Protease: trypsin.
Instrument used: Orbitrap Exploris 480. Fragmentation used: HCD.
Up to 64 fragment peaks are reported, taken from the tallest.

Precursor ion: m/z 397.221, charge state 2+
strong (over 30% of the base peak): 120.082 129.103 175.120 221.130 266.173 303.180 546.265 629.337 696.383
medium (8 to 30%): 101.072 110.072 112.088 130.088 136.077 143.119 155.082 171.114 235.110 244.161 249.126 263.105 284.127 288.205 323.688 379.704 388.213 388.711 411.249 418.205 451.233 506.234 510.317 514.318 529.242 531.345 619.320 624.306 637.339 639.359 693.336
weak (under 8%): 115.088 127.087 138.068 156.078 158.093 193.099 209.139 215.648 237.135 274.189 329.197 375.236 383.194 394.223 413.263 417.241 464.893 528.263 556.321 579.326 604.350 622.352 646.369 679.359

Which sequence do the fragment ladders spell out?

The neutral mass is 792.427 Da for the 2+ precursor at m/z 397.221.

y-ion series, C-terminus onward, starting at 19.018 (water plus a proton):
y1 175.120: +156.102 = R
y2 274.189: +99.069 = V
y3 411.249: +137.060 = H
y4 510.317: +99.068 = V
y5 639.359: +129.042 = E
y6 696.383: +57.024 = G
Remaining mass between the last y ion and MH+: 97.05 = P

Take a proton (1.007) as the start and read the b series from the N-terminus:
b2 155.082: +154.075 = a gap consistent with G + P
b3 284.127: +129.045 = E
b4 383.194: +99.067 = V
b6 619.320: +236.126 = a gap consistent with H + V
Delta (MH+ - H2O - last b): 156.10 = R

Match: PGEVHVR, calculated mass 792.424 Da.

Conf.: very high, 99%
Explained peaks: 696.383 (y6), 175.120 (y1), 110.072 (immonium H), 388.711 (prec-NH3 2+), 639.359 (y5), 411.249 (y3), 388.213 (prec-H2O 2+), 510.317 (y4), 112.088 (immonium R-NH3), 619.320 (b6), 155.082 (b2), 284.127 (b3), 127.087 (a2), 158.093 (y1-NH3), 274.189 (y2), 394.223 (y3-NH3), 679.359 (y6-NH3), 383.194 (b4)